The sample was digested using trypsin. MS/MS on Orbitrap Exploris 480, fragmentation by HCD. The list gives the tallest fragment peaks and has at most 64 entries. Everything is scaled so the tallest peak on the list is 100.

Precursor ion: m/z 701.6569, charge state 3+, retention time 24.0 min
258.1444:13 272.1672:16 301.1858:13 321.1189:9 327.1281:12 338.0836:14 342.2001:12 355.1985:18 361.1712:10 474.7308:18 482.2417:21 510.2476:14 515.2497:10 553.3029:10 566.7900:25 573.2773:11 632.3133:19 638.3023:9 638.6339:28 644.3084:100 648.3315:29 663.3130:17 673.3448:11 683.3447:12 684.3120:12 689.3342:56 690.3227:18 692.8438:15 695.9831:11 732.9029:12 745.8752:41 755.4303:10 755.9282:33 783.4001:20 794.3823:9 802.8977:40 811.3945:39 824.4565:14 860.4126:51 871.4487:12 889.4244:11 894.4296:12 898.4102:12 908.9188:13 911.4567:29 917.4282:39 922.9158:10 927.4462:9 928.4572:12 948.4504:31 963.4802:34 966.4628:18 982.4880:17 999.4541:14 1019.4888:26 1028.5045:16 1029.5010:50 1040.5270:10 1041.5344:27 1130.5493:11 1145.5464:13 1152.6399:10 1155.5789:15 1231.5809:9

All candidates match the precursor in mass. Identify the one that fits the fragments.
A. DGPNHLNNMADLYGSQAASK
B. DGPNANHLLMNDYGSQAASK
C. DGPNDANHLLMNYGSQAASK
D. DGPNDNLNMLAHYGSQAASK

D, namely DGPNDNLNMLAHYGSQAASK. Matched b and y ions: 4 for A, 4 for B, 5 for C and 13 for D.

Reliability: 0.99
Interpreted peaks: 648.33 y7, 811.39 y8, 948.45 y9, 474.73 y9^2, 1019.49 y10, 510.25 y10^2, 566.79 y11^2, 632.31 y12^2, 689.33 y13^2, 745.88 y14^2, 802.90 y15^2, 860.41 y16^2, 917.43 y17^2, 644.31 y18^3, 663.31 y19^3, 908.92 y17-NH3^2, 695.98 precursor-NH3^3, 327.13 PND internal